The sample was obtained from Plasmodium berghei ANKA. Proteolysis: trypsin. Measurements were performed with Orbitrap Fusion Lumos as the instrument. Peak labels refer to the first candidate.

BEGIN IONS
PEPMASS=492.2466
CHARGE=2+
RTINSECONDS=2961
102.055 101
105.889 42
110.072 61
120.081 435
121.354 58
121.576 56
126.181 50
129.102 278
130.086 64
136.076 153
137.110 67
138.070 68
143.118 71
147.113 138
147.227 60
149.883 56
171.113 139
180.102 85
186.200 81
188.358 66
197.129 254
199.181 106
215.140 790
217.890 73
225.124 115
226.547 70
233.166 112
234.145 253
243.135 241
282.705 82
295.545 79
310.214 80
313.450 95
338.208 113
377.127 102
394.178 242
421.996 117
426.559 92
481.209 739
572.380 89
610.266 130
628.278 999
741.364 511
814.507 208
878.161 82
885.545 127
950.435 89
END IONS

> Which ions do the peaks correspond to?
| m/z | ion |
|---|---|
| 147.113 | y1 |
| 234.145 | y2 |
| 394.178 | y3 |
| 481.209 | y4 |
| 628.278 | y5 |
| 741.364 | y6 |
| 243.135 | b2 |
| 129.102 | y1-H2O |
| 130.086 | y1-NH3 |
| 610.266 | y5-H2O |
| 225.124 | b2-H2O |
| 338.208 | b3-H2O |
| 102.055 | a1 |
| 215.140 | a2 |
| 120.081 | Imm-F |

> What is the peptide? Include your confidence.
ELLFSC(+57.02)SK
How sure: 99%

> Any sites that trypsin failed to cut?
The peptide contains none.